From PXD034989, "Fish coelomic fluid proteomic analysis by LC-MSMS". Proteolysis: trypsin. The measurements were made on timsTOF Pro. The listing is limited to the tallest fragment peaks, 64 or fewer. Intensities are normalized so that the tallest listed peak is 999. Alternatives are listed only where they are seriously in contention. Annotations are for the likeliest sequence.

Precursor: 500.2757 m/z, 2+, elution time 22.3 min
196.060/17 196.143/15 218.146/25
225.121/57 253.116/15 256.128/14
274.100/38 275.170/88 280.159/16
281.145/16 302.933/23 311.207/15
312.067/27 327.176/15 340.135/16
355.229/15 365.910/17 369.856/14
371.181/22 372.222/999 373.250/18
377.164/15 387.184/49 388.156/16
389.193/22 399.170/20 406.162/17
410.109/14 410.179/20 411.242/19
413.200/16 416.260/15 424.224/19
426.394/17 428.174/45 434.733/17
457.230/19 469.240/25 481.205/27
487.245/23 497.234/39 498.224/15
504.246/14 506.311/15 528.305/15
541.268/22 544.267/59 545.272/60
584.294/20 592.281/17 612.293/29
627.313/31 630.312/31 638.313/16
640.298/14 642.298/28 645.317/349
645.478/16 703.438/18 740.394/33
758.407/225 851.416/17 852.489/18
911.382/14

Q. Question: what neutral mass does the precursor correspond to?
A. 998.537 Da [(m/z − 1.00728) × 2].

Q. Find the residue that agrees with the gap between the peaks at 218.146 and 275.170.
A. Subtraction gives 57.024, which matches the residue mass of glycine (G) (57.021).

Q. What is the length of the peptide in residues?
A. 10 residues long.

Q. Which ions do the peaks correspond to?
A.
y2 218.15
y3 275.17
y4 372.22
y5 487.25
y6 544.27
y7 645.32
y8 758.41
b3 355.23
y5-H2O 469.24
y7-H2O 627.31
y8-H2O 740.39
y9-H2O²⁺ 434.73
b2-NH3 225.12
int TGD 274.10
int ITGD 387.18

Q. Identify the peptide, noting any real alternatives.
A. LQITGDPGAK
Estimated probability: 99%

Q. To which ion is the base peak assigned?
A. m/z 372.222, ion y4, the last 4 residues (PGAK), charge 1+.

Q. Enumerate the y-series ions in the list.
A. y2, y3, y4, y5, y6, y7 and y8.